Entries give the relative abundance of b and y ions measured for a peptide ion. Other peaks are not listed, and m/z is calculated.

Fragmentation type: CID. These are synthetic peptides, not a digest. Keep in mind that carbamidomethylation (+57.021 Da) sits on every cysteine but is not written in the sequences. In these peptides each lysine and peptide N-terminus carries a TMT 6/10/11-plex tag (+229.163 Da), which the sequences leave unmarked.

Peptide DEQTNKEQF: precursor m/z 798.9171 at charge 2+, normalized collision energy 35
345.20	26	b1
447.75	2	y5++
474.24	21	b2
587.83	27	b6++
602.30	14	b3
652.35	84	b7++
703.35	21	b4
716.38	100	b8++
780.45	28	y4
817.39	9	b5
894.49	15	y5
995.54	19	y6
1123.59	21	y7
1174.65	3	b6
1252.64	24	y8
1303.69	4	b7

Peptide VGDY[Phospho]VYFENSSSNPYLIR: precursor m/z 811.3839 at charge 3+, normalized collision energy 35
282.68	1	y4++
288.20	15	y2
329.24	3	b1
331.21	4	y5++
386.26	3	b2
388.23	3	y6++
401.29	18	y3
431.74	1	y7++
475.26	6	y8++
501.29	6	b3
518.77	4	y9++
564.35	8	y4
575.80	13	y10++
640.32	18	y11++
661.40	100	y5
713.85	12	y12++
744.32	21	b4
775.45	56	y6
795.38	47	y13++
843.39	53	b5
844.92	16	y14++
862.48	43	y7
949.51	37	y8
966.43	3	y15++
1006.45	77	b6
1023.95	3	y16++
1036.54	23	y9
1052.46	6	y17++
1150.59	15	y10
1153.52	38	b7
1279.63	9	y11
1282.56	27	b8
1396.60	8	b9
1426.70	1	y12
1771.74	4	b13

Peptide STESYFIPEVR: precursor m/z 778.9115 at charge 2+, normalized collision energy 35
274.19	48	y2
317.20	7	b1
403.23	1	y3
418.25	6	b2
500.28	36	y4
505.77	2	y8++
547.29	24	b3
613.37	11	y5
620.81	1	y10++
634.32	13	b4
760.44	22	y6
797.39	20	b5
923.50	10	y7
944.46	63	b6
1010.53	34	y8
1057.54	100	b7
1139.57	9	y9
1154.59	1	b8
1240.62	15	y10
1283.64	58	b9
1382.70	11	b10

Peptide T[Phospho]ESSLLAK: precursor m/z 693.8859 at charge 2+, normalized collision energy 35
376.28	71	y1
411.18	40	b1
447.31	83	y2
540.23	31	b2
560.40	61	y3
627.26	58	b3
673.48	48	y4
714.29	2	b4
760.51	47	y5
827.37	11	b5
847.55	78	y6
940.46	40	b6
976.59	100	y7
1011.50	34	b7

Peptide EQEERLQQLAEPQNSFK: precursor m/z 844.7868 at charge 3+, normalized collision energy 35
359.21	5	b1
376.28	14	y1
426.74	1	y5++
451.23	4	b5++
475.27	13	y6++
487.27	5	b2
523.34	13	y2
571.80	5	b7++
610.38	16	y3
616.31	19	b3
635.83	16	b8++
692.38	23	b9++
724.42	22	y4
727.89	39	b10++
745.36	9	b4
792.41	94	b11++
852.48	3	y5
894.50	14	y13++
901.46	2	b5
904.97	15	b13++
949.53	100	y6
959.02	38	y14++
961.99	14	b14++
1005.51	5	b15++
1014.54	4	b6
1023.54	5	y15++
1078.57	20	y7
1087.57	13	y16++
1142.60	5	b7
1149.61	9	y8
1262.69	3	y9
1270.66	3	b8
1383.74	3	b9
1390.75	1	y10
1454.78	7	b10
1583.82	21	b11

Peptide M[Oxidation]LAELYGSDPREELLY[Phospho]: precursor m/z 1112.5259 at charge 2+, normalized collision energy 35
490.29	1	b2
561.33	1	b3
690.37	2	b4
711.30	1	y11++
739.88	3	b11++
803.45	3	b5
804.40	2	b12++
868.92	3	b13++
902.40	5	y6
924.43	1	y15++
925.46	5	b14++
966.52	5	b6
982.01	12	b15++
999.45	100	y7
1023.54	5	b7
1225.60	63	b9
1258.54	2	y10
1322.65	1	b10
1421.60	1	y11

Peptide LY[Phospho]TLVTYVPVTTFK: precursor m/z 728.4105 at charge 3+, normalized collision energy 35
363.22	3	y4++
376.28	33	y1
461.28	52	y6++
510.82	11	y7++
523.34	46	y2
586.28	2	b2
592.35	3	y8++
624.39	23	y3
642.87	4	y9++
687.33	3	b3
692.41	4	y10++
800.42	4	b4
824.51	3	y5
899.48	11	b5
920.99	4	y13++
921.56	100	y6
1000.53	5	b6
1020.63	4	y7
1163.60	5	b7
1262.66	45	b8